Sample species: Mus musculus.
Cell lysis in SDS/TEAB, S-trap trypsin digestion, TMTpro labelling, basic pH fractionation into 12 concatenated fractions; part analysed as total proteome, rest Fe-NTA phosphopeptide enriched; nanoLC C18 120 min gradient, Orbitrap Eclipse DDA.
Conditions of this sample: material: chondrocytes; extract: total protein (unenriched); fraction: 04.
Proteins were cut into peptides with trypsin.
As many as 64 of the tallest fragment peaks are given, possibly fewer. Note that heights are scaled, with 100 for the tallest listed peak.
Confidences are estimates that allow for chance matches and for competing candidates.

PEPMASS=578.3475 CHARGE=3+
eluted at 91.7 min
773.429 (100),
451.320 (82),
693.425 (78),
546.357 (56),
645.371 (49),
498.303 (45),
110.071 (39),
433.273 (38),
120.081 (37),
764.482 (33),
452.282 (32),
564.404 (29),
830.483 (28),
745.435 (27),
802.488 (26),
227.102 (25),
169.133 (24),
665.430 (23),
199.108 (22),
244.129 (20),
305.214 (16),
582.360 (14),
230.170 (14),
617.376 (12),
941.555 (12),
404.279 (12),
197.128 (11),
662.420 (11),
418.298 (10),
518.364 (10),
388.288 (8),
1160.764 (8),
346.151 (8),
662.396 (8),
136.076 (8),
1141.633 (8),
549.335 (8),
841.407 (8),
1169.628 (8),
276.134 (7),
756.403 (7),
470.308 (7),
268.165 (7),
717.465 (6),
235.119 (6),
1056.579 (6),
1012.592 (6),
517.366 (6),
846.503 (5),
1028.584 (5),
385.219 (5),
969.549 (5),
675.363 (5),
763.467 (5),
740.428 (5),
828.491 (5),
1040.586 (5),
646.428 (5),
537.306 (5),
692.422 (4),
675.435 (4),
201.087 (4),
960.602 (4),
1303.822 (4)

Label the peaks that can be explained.
  120.081 imm F
  268.165 internal PVA
  305.214 intact tag
  385.219 b3+
  451.320 y1+
  470.308 a4+
  498.303 b4+
  564.404 y2+
  617.376 a5+
  645.371 b5+
  675.435 y3-H2O+
  745.435 a6+
  756.403 b6-NH3+
  764.482 y4+
  773.429 b6+
  941.555 a8+
  960.602 y6+
  969.549 b8+
  1012.592 a9+
  1040.586 b9+
  1141.633 a10+
  1169.628 b10+

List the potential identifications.
RDLLFQPVAELK(tmtpro) (99%)

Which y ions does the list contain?
y1, y2, y4 and y6.

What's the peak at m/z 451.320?
m/z 451.320 is labelled y1+, which refers to the last residue (K), charge 1+.